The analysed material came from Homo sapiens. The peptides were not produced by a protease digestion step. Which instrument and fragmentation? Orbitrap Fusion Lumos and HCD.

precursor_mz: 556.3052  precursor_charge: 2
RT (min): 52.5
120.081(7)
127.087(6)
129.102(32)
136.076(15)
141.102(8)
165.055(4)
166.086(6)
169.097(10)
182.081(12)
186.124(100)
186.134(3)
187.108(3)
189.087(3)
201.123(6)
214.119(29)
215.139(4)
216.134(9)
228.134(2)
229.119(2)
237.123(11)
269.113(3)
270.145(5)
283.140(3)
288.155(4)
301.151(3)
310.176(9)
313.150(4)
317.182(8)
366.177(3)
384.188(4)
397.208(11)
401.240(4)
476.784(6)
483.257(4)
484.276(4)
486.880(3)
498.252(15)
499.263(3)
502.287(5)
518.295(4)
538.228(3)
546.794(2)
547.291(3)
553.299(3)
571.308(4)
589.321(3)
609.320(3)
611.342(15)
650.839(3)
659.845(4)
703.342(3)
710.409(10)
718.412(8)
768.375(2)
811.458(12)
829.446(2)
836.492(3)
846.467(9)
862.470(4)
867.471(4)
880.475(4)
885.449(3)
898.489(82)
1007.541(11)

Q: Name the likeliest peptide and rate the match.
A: NVSTVLTSKY (confidence 99%)

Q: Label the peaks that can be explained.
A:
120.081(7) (n/a)
127.087(6) (n/a)
129.102(32) (n/a)
136.076(15) (imm. Y)
141.102(8) (n/a)
165.055(4) (n/a)
166.086(6) (n/a)
169.097(10) (VS-H2O internal)
182.081(12) (y1)
186.124(100) (a2)
186.134(3) (n/a)
187.108(3) (VS internal)
189.087(3) (ST internal)
201.123(6) (TV internal)
214.119(29) (b2)
215.139(4) (LT internal)
216.134(9) (SK internal)
228.134(2) (n/a)
229.119(2) (n/a)
237.123(11) (n/a)
269.113(3) (n/a)
270.145(5) (VST-H2O internal)
283.140(3) (b3-H2O)
288.155(4) (VST internal)
301.151(3) (b3)
310.176(9) (y2)
313.150(4) (n/a)
317.182(8) (TSK internal)
366.177(3) (n/a)
384.188(4) (b4-H2O)
397.208(11) (y3)
401.240(4) (STVL internal)
476.784(6) (n/a)
483.257(4) (b5-H2O)
484.276(4) (n/a)
486.880(3) (n/a)
498.252(15) (y4)
499.263(3) (n/a)
502.287(5) (n/a)
518.295(4) (n/a)
538.228(3) (n/a)
546.794(2) (n/a)
547.291(3) (n/a)
553.299(3) (n/a)
571.308(4) (n/a)
589.321(3) (n/a)
609.320(3) (n/a)
611.342(15) (y5)
650.839(3) (n/a)
659.845(4) (n/a)
703.342(3) (n/a)
710.409(10) (y6)
718.412(8) (n/a)
768.375(2) (n/a)
811.458(12) (y7)
829.446(2) (n/a)
836.492(3) (n/a)
846.467(9) (n/a)
862.470(4) (n/a)
867.471(4) (n/a)
880.475(4) (y8-H2O)
885.449(3) (n/a)
898.489(82) (y8)
1007.541(11) (n/a)

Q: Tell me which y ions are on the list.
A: y1, y2, y3, y4, y5, y6, y7 and y8.

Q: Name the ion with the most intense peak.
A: It is a2 at m/z 186.124: the first 2 residues (NV), charge 1+, minus CO.